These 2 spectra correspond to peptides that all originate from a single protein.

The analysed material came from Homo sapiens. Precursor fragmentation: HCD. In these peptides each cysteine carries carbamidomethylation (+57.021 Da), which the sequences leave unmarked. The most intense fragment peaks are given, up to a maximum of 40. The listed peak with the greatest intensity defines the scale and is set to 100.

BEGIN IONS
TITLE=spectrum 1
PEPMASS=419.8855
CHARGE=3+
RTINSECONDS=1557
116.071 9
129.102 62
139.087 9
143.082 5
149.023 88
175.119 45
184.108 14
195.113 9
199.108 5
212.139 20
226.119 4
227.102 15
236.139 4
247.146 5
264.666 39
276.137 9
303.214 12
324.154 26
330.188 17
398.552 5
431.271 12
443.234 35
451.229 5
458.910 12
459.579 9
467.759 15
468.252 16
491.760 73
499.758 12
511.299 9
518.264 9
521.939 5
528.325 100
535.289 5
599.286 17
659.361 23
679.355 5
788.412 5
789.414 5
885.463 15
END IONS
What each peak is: 528.325 (y4), 491.760 (y8^2+), 175.119 (y1), 264.666 (y4^2+), 443.234 (y7^2+), 324.154 (internal PPE), 659.361 (y5), 212.139 (b2-CH4SO), 330.188 (y5^2+), 599.286 (b5), 227.102 (internal PE), 885.463 (y7), 431.271 (y3), 303.214 (y2), 511.299 (y4-NH3), 276.137 (b2), 195.113 (internal PP), 535.289 (b5-CH4SO), 199.108 (internal PE-CO), 789.414 (y6 13C), 788.412 (y6), 398.552 (precursor-CH4SO^3+), 226.119 (internal PQ)
Peptide matches:
1. M(ox)KPPEMPQKR (99%)

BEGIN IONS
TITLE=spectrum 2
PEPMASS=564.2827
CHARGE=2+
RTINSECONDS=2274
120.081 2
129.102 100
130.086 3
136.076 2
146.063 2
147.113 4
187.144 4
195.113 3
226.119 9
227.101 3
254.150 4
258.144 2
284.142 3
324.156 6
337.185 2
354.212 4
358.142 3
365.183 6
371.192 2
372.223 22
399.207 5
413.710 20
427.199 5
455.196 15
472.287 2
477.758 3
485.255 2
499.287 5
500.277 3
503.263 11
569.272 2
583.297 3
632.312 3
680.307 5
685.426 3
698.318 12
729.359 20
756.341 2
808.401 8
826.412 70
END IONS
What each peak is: 129.102 (y1-H2O), 826.412 (y7), 372.223 (y3), 729.359 (y6), 413.710 (y7^2+), 455.196 (internal PPEM), 503.263 (y4), 226.119 (internal PQ), 808.401 (y7-H2O), 365.183 (y6^2+), 324.156 (internal PPE), 680.307 (internal PPEMPQ), 399.207 (b3), 427.199 (b7^2+), 147.113 (y1), 354.212 (y3-H2O), 632.312 (y5), 477.758 (y8^2+), 195.113 (internal PP), 358.142 (internal PEM), 130.086 (y1-NH3), 284.142 (b2-H2O), 227.101 (internal PE), 756.341 (b6), 485.255 (y4-H2O), 146.063 (a1), 258.144 (y2-NH3)
Peptide matches:
1. (ac)-MKPPEMPQK (99%)

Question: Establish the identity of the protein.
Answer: Forkhead box protein R2 (FOXR2, Q6PJQ5).

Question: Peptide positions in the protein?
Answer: MKPPEMPQK (54-62), MKPPEMPQKR (54-63).

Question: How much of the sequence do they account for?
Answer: 10 out of 311 residues (3%).